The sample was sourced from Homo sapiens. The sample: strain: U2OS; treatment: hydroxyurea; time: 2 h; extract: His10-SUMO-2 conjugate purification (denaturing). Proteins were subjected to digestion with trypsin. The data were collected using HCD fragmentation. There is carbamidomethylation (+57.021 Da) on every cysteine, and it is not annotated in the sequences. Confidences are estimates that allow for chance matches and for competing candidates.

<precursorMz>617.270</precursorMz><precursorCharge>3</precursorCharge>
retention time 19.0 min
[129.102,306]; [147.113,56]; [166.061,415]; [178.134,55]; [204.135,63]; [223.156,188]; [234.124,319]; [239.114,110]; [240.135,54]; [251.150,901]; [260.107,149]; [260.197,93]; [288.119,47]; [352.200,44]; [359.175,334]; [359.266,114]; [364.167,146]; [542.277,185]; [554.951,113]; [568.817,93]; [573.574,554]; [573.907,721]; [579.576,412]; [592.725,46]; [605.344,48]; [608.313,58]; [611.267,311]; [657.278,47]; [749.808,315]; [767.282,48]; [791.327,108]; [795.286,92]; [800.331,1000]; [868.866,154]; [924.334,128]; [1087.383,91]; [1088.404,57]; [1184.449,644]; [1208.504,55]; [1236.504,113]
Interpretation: unassigned
Neutral mass: 1848.788 Da